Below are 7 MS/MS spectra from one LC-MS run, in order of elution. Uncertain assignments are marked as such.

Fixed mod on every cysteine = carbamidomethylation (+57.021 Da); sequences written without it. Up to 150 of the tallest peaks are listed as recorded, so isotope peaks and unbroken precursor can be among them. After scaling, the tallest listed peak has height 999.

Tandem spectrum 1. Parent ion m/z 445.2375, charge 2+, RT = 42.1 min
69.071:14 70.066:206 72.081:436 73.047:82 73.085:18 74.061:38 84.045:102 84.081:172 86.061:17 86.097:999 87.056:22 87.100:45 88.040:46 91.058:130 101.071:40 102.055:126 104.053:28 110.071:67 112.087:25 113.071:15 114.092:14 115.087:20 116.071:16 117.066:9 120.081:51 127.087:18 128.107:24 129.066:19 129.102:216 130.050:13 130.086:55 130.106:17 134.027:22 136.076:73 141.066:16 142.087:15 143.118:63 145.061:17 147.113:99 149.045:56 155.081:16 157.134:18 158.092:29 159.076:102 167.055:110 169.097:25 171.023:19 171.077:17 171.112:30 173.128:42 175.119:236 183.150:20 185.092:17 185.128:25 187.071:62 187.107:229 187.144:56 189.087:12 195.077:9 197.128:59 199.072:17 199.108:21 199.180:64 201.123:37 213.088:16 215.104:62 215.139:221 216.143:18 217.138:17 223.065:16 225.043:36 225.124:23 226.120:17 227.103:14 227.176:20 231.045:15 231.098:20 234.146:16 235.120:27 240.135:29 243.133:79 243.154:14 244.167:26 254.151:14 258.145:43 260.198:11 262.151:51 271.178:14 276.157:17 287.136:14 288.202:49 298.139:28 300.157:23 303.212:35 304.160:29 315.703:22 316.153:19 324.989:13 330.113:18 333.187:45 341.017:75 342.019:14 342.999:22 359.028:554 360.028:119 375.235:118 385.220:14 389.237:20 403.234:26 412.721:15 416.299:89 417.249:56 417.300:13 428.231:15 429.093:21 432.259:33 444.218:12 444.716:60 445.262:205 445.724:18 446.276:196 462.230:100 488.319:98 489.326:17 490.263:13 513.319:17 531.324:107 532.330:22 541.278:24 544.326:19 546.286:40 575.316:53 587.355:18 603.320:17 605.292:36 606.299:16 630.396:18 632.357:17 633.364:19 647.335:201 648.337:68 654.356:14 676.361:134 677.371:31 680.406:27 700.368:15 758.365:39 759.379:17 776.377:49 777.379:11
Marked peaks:
- 86.097: L/I immonium
- 175.119: y1
- 215.139: a2
- 647.335: y5
- 102.055: E immonium
- 84.045: E-H2O immonium
- 243.133: b2
- 648.337: y5 isotope
- 417.249: y3
- 776.377: y6
- 87.100: L/I immonium isotope
- 546.286: y4
- 758.365: y6-H2O
- 74.061: T immonium
- 304.160: y2
- 158.092: y1-NH3
- 112.087: R-NH3 immonium
- 225.124: b2-H2O
- 216.143: a2 isotope
- 287.136: y2-NH3
- 777.379: y6 isotope
First choice: LETEIER
Match confidence: probable, 90%
Next best: none close
Calculated monoisotopic mass: 888.4553 Da; Precursor mass error: +5.8 ppm; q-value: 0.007

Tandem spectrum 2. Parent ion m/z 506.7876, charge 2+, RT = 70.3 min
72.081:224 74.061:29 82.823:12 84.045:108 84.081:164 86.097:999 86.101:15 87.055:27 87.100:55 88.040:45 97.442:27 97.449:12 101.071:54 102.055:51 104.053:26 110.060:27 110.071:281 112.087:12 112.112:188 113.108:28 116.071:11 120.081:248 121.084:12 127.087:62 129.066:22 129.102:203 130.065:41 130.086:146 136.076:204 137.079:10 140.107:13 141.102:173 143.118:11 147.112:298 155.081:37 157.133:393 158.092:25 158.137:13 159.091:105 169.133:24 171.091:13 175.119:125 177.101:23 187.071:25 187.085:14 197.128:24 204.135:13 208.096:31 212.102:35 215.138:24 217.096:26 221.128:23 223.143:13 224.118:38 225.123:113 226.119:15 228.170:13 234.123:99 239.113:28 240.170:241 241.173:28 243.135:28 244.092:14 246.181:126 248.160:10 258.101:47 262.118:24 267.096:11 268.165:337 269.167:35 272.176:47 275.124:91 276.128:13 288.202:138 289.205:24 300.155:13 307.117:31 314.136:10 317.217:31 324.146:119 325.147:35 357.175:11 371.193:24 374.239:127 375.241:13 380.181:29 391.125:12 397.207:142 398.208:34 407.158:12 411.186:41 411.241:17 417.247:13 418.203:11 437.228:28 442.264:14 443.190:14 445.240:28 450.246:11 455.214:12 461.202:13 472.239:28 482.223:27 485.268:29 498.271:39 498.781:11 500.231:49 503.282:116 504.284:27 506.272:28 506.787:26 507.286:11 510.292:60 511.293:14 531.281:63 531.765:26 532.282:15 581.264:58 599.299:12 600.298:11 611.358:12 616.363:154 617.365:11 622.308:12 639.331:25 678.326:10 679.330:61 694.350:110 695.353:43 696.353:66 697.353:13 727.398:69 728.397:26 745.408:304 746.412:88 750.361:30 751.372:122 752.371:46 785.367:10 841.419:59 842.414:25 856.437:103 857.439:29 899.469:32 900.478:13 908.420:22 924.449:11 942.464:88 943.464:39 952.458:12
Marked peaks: no assignments
First choice: unidentified

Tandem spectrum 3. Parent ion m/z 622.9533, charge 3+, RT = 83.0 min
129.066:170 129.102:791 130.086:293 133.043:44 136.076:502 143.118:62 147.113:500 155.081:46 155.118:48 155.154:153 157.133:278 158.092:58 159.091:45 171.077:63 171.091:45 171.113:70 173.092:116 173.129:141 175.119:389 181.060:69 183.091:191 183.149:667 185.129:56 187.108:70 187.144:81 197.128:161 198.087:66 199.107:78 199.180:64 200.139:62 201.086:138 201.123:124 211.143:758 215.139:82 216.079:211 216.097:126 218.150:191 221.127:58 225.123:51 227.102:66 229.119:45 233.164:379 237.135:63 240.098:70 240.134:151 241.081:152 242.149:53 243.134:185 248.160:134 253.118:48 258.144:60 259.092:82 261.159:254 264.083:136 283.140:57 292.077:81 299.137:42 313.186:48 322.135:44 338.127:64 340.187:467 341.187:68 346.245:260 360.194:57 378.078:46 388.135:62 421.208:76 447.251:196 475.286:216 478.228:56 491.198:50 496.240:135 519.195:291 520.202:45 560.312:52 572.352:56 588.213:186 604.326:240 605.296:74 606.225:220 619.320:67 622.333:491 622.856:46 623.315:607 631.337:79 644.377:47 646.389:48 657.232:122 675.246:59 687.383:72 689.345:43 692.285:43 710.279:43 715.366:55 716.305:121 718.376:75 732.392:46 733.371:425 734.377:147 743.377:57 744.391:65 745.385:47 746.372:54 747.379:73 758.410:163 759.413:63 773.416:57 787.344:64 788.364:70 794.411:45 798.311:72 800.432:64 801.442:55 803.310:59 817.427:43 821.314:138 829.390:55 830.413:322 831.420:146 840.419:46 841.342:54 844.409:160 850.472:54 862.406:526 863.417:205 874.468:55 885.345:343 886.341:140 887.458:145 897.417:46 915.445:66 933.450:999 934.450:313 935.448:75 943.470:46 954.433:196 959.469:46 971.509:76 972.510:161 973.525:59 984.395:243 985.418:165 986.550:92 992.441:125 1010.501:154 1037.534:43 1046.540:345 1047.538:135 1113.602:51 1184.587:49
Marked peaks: no assignments
First choice: unknown

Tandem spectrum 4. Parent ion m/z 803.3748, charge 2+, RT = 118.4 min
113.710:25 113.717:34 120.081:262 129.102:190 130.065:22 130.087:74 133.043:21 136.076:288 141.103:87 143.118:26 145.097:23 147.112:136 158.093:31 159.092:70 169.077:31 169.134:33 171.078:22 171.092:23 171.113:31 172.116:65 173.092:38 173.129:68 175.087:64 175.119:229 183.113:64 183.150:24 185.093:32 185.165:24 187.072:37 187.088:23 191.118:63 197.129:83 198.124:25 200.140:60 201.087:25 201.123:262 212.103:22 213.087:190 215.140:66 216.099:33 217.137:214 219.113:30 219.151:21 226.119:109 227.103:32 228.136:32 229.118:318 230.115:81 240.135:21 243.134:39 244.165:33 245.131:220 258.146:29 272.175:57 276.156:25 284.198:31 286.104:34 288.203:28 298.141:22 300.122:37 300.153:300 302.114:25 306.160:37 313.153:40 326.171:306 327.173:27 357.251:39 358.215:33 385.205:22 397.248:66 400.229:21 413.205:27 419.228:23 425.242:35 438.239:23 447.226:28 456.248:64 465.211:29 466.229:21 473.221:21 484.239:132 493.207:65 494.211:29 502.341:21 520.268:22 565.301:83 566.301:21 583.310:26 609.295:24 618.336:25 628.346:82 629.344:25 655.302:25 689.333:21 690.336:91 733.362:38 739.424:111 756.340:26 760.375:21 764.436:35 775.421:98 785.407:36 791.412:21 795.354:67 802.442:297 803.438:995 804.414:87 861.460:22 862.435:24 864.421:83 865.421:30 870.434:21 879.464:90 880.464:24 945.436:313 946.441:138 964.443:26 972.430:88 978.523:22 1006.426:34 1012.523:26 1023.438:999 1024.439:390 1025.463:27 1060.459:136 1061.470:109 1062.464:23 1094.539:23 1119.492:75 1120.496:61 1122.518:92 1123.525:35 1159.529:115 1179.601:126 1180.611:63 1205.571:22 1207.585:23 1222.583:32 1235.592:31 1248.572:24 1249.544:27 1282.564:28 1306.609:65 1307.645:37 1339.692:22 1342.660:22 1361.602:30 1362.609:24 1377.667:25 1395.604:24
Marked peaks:
- 229.118: b2
- 945.436: y8
- 300.153: b3
- 201.123: a2
- 120.081: F immonium
- 129.102: y1-H2O
- 946.441: y8 isotope
- 1060.459: y9
- 147.112: y1
- 1159.529: y10
- 1061.470: y9 isotope
- 130.087: y1-NH3
- 1306.609: y11
- 357.251: y3
- 733.362: y6
- 447.226: b4
- 618.336: y5
- 419.228: a4
- 1062.464: y9 2nd isotope
- 689.333: y12++
- 473.221: y8++
- 133.043: C(cam) immonium
First choice: DLAFVDPDDCTPLK
Match confidence: probable, 95%
Next best: none close
Calculated monoisotopic mass: 1604.7392 Da; Precursor mass error: -2.6 ppm; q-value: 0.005

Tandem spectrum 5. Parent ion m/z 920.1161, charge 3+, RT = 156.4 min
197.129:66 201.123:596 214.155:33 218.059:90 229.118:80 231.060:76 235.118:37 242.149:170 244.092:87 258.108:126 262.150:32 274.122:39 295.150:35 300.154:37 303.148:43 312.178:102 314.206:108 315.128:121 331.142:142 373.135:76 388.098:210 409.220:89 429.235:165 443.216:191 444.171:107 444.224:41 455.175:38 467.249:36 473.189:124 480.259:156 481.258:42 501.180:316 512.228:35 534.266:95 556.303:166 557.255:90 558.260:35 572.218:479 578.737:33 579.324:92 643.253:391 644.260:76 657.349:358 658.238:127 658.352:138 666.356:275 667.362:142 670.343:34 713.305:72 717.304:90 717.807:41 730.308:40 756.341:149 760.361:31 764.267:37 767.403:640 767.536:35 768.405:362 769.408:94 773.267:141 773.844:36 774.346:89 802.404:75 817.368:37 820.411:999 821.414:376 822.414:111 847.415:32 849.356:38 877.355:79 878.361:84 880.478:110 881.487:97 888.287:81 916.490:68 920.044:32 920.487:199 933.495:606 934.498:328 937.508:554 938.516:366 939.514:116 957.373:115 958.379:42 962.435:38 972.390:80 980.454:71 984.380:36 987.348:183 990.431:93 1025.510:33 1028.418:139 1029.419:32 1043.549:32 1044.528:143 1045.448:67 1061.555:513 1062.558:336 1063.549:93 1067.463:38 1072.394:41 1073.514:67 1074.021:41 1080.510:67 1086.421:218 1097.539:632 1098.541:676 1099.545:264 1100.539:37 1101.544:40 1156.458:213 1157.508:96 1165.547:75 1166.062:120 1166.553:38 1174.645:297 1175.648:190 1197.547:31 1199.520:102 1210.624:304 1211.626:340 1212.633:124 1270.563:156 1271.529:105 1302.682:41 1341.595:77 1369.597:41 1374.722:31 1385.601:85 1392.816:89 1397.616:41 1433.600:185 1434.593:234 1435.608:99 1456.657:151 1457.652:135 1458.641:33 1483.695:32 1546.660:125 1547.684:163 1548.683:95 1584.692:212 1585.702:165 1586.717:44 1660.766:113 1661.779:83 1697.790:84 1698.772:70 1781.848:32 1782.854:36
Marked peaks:
- 820.411: y6
- 933.495: y7
- 201.123: b2
- 1061.555: y8
- 821.414: y6 isotope
- 657.349: y5
- 1062.558: y8 isotope
- 934.498: y7 isotope
- 1174.645: y9
- 1584.692: b14
- 443.216: y3
- 1175.648: y9 isotope
- 556.303: y4
- 429.235: b4
- 1585.702: b14 isotope
- 1270.563: b11
- 1456.657: b13
- 1044.528: y8-NH3
- 658.352: y5 isotope
- 1457.652: b13 isotope
- 315.128: int DAQ
- 822.414: y6 2nd isotope
- 314.206: b3
- 444.171: int EDAQ
- 312.178: y2
- 1385.601: b12
- 1697.790: b15
- 1165.547: y19++
- 802.404: y6-H2O
- 713.305: int PSPHMY
- 1073.514: y17++
- 1586.717: b14 2nd isotope
- 1074.021: y17++ isotope
- 1302.682: y10
- 467.249: y7++
- 295.150: y2-NH3
- 1043.549: y8-H2O
- 847.415: b8
First choice: SLLDPSPHMYEDAQLQIYTLMHR
Match confidence: secure, 99%
Next best: none close
Calculated monoisotopic mass: 2757.3255 Da; Precursor mass error: +0.4 ppm; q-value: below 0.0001

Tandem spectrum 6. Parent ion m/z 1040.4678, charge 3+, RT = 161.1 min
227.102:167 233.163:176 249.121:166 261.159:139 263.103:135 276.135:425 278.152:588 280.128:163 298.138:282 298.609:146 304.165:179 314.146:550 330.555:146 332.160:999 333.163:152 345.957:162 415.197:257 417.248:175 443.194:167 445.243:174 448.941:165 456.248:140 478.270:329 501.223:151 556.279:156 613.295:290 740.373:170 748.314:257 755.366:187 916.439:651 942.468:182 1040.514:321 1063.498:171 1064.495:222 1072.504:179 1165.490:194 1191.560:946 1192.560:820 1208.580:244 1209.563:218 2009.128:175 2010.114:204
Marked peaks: no assignments
First choice: no reliable match

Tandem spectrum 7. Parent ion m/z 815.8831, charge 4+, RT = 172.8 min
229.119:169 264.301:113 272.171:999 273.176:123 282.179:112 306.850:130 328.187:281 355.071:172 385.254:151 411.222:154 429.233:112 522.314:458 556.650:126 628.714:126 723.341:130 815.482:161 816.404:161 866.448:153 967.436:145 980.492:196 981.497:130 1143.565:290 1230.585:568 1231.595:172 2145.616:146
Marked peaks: no assignments
First choice: unassigned

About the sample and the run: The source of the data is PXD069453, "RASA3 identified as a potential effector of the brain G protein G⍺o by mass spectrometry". This sample is of Mus musculus origin. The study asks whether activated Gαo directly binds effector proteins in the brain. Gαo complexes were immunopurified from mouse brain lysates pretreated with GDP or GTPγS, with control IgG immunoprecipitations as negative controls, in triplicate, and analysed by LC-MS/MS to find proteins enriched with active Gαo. The sample: material: whole brain lysate immunoprecipitate; treatment: anti-Gαo IP, GDP; dose: 100 µM nucleotide; extract: gel plug in-gel tryptic digest. Digestion: trypsin. MS2 spectra: HCD, acquired on Q Exactive Plus.